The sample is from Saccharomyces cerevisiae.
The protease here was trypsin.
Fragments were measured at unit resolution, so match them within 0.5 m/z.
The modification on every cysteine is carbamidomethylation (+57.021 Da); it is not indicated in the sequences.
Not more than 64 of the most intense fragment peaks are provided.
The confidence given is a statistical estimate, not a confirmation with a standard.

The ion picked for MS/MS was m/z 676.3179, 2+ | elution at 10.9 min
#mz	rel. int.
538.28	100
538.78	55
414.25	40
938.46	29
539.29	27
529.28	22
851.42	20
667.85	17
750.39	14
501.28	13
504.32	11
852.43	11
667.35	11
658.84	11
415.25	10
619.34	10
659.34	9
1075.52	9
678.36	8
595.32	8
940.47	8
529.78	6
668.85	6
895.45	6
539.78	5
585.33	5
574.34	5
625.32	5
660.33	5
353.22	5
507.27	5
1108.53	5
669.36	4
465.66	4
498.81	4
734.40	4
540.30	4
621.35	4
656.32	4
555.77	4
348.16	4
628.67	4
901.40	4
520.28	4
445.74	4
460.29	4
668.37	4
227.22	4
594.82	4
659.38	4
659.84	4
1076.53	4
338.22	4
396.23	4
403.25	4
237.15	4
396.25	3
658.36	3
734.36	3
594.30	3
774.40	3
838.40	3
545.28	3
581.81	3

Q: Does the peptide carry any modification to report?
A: No, none to report.

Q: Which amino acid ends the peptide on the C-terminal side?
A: Arginine, written R.

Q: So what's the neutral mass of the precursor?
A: Computed: 1350.621 Da. Method: (m/z − 1.00728) × 2.

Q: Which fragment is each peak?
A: y3 = 403.25, y4 = 504.32, y5 = 619.34, y6 = 750.39, y7 = 851.42, y8 = 938.46, y9 = 1075.52, y9++ = 538.28, y10++ = 594.82, b3 = 414.25, b4 = 501.28, y9-H2O++ = 529.28, b3-H2O = 396.23, a5 = 574.34, parent-H2O++ = 667.35, b3 13C = 415.25, y7 13C = 852.43, y9 13C = 1076.53

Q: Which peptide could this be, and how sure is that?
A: YIHSTMDTLDR [confident, 99%]